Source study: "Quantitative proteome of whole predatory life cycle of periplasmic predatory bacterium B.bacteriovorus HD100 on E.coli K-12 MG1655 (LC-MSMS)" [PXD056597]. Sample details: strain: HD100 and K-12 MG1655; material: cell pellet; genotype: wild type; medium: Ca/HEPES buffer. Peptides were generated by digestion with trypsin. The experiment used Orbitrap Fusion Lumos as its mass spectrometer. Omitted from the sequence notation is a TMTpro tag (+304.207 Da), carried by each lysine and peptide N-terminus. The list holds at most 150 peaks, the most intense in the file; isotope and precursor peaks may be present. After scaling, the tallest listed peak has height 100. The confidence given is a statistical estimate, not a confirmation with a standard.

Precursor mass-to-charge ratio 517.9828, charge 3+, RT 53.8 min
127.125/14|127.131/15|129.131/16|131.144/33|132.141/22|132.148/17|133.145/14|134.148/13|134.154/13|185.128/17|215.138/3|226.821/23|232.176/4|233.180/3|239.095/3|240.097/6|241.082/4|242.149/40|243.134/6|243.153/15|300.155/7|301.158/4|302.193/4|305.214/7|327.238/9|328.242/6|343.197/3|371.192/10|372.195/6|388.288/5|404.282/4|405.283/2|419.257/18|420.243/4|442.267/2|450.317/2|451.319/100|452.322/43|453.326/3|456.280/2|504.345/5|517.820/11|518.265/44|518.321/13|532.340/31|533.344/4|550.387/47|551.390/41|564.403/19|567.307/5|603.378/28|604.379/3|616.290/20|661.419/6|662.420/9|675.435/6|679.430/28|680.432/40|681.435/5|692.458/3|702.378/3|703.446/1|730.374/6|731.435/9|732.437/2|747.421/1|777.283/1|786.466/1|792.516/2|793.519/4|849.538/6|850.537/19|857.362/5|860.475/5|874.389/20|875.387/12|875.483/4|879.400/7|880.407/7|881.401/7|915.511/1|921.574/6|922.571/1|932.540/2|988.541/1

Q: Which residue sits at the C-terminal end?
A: Lysine, i.e. K.

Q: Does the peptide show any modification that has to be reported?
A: Negative.

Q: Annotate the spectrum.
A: y1 +K = 451.32, y2 +L = 564.40, y3 +Q = 692.46, b1 +N = 419.26, b2 +L = 532.34, b3 +A = 603.38, b4 +Q = 731.44, b5 +E = 860.48, b6 +Q = 988.54, y3-NH3 = 675.44, y5-NH3 = 932.54, a2 = 504.35, EQL internal = 371.19, whole tag = 305.21, tag reporter = 127.13, tag reporter = 127.13, tag reporter = 129.13, tag reporter = 131.14, tag reporter = 132.14, tag reporter = 132.15, tag reporter = 133.15, tag reporter = 134.15, tag reporter = 134.15, EQL internal iso1 = 372.20, y1 iso1 = 452.32, y1 iso2 = 453.33, b2 iso1 = 533.34, b3 iso1 = 604.38, b4 iso1 = 732.44

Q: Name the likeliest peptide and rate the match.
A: NLAQEQLK, 0.99

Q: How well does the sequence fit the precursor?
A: The calculated m/z comes out at 517.9832, for an error of -0.8 ppm.

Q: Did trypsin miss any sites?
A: Missed cleavages: none.

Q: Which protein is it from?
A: Tetratricopeptide repeat protein (Bd3409, Q6MHX5), residues 908 to 915.

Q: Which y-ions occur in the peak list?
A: y1, y2 and y3.